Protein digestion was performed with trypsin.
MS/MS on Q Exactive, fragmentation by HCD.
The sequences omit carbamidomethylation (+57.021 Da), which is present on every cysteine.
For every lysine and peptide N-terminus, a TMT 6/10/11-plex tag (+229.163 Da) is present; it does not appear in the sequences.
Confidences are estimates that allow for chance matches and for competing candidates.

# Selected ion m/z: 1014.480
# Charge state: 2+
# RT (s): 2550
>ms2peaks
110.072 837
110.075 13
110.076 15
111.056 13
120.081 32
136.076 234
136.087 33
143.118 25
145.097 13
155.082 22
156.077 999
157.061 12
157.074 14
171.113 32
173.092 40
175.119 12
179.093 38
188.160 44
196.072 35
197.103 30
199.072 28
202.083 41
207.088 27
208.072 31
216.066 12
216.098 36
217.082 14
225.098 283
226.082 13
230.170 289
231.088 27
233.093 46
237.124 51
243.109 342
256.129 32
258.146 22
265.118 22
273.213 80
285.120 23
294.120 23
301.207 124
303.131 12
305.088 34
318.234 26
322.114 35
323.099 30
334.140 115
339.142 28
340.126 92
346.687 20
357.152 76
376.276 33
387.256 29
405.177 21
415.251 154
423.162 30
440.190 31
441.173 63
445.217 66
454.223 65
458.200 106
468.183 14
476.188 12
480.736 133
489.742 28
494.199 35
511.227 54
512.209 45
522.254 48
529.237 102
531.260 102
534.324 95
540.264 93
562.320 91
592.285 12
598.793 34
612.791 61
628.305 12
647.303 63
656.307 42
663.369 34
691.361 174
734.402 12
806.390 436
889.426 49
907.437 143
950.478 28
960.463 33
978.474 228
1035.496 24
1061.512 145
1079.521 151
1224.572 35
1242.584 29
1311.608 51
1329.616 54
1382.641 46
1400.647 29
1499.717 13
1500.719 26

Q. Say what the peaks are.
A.
156.077  y1 +H
243.109  y2 +S
357.152  y3 +N
458.200  y4 +T
529.237  y5 +A
628.305  y6 +V
301.207  b1 +A
415.251  b2 +N
562.320  b3 +F
691.361  b4 +E
806.390  b5 +D
907.437  b6 +T
978.474  b7 +A
1079.521  b8 +T
1242.584  b9 +Y
1329.616  b10 +S
1400.647  b11 +A
1499.717  b12 +V
225.098  y2-H2O
339.142  y3-H2O
340.126  y3-NH3
440.190  y4-H2O
441.173  y4-NH3
511.227  y5-H2O
512.209  y5-NH3
889.426  b6-H2O
960.463  b7-H2O
1061.512  b8-H2O
1224.572  b9-H2O
1311.608  b10-H2O
1382.641  b11-H2O
273.213  a1
387.256  a2
534.324  a3
663.369  a4
950.478  a7
143.118  AV-CO internal
145.097  TA-CO internal
155.082  TA-H2O internal
171.113  AV internal
173.092  TA internal
199.072  DT-H2O internal
202.083  NS internal
216.098  TN internal
217.082  DT internal
237.124  TY-CO internal
258.146  SAV internal
265.118  TY internal
285.120  TNS-H2O internal
303.131  TNS internal
110.072  imm. H
120.081  imm. F
136.076  imm. Y
230.170  intact tag

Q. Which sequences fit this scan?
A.
1) ANFEDTATYSAVATNSH | 0.99

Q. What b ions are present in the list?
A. b1, b2, b3, b4, b5, b6, b7, b8, b9, b10, b11 and b12.

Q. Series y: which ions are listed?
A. y1, y2, y3, y4, y5 and y6.

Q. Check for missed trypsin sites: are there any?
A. No missed cleavages.

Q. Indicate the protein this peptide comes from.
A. Myomesin 2 (Myom2, Q14BI5), residues 219 to 235.